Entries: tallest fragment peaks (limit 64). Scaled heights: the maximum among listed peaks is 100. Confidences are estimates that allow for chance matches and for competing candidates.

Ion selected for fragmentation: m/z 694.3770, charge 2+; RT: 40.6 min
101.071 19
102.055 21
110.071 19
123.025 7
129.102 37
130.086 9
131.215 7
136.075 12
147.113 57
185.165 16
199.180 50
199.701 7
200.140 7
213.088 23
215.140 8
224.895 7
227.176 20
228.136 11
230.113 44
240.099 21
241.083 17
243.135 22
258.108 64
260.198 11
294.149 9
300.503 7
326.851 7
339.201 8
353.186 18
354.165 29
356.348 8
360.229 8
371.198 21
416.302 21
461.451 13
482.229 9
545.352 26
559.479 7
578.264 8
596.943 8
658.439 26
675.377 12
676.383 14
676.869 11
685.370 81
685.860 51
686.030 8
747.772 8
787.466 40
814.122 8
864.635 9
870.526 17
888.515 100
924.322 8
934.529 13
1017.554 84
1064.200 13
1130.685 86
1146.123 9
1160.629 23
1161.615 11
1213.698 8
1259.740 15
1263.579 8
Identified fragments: 147.113 [y(1)], 260.198 [y(2)], 416.302 [y(3)], 787.466 [y(6)], 888.515 [y(7)], 1017.554 [y(8)], 258.108 [b(2)], 371.198 [b(3)], 129.102 [y(1)-H2O], 130.086 [y(1)-NH3], 240.099 [b(2)-H2O], 241.083 [b(2)-NH3], 353.186 [b(3)-H2O], 354.165 [b(3)-NH3], 482.229 [b(4)-H2O], 101.071 [a(1)], 230.113 [a(2)], 685.370 [precursor-H2O++], 685.860 [precursor-NH3++], 215.140 [internal EL-CO], 243.135 [internal EL], 102.055 [Imm-E]
Putative peptide: QELETELERLK, firm
Monoisotopic mass: 1386.7355 Da
Precursor error: +2.9 ppm
Explained intensity: 57%
Bonds covered: 7 of 10
Protein: Golgin subfamily A member 5 (GOLGA5, Q8TBA6)
Protein positions: 529-539
Taxon: Homo sapiens
Neutral mass: 1386.739 Da

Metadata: The sample material stems from Homo sapiens. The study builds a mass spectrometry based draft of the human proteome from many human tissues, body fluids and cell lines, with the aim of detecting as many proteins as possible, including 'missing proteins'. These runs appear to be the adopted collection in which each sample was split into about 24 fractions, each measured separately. Digestion was done with trypsin. The peptide ions were fragmented by HCD.